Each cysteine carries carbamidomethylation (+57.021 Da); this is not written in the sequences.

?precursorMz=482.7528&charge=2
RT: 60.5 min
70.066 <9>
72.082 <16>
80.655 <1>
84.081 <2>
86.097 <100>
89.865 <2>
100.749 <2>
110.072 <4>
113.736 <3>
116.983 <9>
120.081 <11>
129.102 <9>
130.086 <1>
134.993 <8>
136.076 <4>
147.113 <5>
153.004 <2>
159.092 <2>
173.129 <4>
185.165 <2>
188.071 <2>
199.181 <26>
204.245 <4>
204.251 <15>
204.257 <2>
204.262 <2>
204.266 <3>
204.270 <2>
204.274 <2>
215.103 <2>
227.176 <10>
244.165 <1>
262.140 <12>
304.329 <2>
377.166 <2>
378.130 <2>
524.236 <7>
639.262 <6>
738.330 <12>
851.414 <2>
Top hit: ILVDFDDK - 0.99
PTMs: none | Molecular formula: C44H69N9O15 | Share of listed intensity explained: 73% | Bond coverage: 7 of 7 | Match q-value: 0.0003 | Measured neutral mass: 963.491 Da | Order not fixed by the main ion series: none
Fragment matches:
Imm-L/I	86.097
a2	199.181
Imm-V	72.082
y2	262.140
y6	738.330
Imm-F	120.081
b2	227.176
y1-H2O	129.102
y4	524.236
y5	639.262
y1	147.113
Imm-K-NH3	84.081
y3	377.166
internal-DFD	378.130
y7	851.414
internal-VD	215.103
y1-NH3	130.086

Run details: Enzyme: trypsin. Instrument: Q Exactive.